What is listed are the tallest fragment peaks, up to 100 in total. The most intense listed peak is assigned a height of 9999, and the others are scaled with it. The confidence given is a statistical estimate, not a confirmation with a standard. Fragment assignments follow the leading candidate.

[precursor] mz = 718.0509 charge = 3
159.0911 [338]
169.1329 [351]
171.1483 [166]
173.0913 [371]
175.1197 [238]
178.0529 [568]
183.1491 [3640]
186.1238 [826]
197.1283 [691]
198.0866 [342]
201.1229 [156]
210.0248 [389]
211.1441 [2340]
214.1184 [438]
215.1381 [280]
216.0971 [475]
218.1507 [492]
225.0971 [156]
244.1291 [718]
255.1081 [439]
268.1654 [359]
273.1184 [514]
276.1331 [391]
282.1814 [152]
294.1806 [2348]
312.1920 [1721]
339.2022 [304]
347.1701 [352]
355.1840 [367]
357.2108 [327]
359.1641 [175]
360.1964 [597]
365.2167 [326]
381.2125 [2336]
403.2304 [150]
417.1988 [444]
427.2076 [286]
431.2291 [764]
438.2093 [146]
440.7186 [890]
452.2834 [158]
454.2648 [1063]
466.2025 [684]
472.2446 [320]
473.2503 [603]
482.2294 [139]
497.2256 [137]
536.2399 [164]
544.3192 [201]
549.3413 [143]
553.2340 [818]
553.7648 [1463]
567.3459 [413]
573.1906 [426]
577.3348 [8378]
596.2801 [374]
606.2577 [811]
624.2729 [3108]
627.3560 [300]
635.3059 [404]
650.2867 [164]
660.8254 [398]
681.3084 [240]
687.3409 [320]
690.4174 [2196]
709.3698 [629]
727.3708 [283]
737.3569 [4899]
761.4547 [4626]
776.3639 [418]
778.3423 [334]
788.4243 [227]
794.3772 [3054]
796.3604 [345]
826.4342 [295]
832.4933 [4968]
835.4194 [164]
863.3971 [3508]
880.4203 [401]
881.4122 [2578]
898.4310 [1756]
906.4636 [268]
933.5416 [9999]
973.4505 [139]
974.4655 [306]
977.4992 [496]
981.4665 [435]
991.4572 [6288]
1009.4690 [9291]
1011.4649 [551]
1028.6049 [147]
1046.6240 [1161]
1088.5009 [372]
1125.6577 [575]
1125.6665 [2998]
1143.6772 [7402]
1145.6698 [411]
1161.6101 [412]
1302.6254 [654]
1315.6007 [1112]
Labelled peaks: {"218.1507": "y2 +AK", "381.2125": "y3 +Y", "577.3348": "y5 +PV", "690.4174": "y6 +L", "761.4547": "y7 +A", "832.4933": "y8 +A", "933.5416": "y9 +T", "1046.6240": "y10 +L", "1143.6772": "y11 +P", "214.1184": "b2 +NV", "466.2025": "b4 +DH", "553.2340": "b5 +S", "624.2729": "b6 +A", "737.3569": "b7 +I", "794.3772": "b8 +G", "881.4122": "b9 +S", "1009.4690": "b10 +Q", "553.7648": "b11²⁺ +P", "660.8254": "b13²⁺ +LT", "201.1229": "y2-NH3", "1028.6049": "y10-H2O", "1125.6665": "y11-H2O", "606.2577": "b6-H2O", "776.3639": "b8-H2O", "863.3971": "b9-H2O", "991.4572": "b10-H2O", "1088.5009": "b11-H2O", "687.3409": "b14-H2O²⁺", "186.1238": "a2", "438.2093": "a4", "596.2801": "a6", "169.1329": "PV-CO internal", "173.0913": "TA internal", "183.1491": "PL-CO internal", "197.1283": "PV internal", "198.0866": "SQ-H2O internal", "211.1441": "PL internal", "215.1381": "LT internal", "216.0971": "SQ internal", "225.0971": "HS internal", "244.1291": "TAA internal", "255.1081": "GSQ-H2O internal", "273.1184": "GSQ internal", "282.1814": "ALP internal", "294.1806": "PLT-H2O internal", "312.1920": "PLT internal", "339.2022": "QPL internal", "357.2108": "LTAA internal", "431.2291": "PVYA internal", "454.2648": "PLTAA internal", "567.3459": "PLTAAL internal"}
First choice: NVDHSAIGSQPLTAALPVYAK [almost certain]
Modified residues: none | Formula: C96H154N26O30 | Mass error: -0.7 ppm | Cleavages seen: 16 of 20 | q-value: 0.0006 | Measured neutral mass: 2151.131 Da

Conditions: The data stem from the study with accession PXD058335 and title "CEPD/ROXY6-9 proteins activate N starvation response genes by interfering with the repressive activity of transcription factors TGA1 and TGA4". Source organism: Arabidopsis thaliana. Sample details: strain: Col-0; material: root; treatment: biotin 150 µM, 1 h; extract: streptavidin pull-down of biotinylated proteins. The protein sample was treated with trypsin for digestion. The peptides were measured on Q Exactive HF. Multiply charged fragments may be listed at their singly charged m/z, since the data were charge-deconvoluted.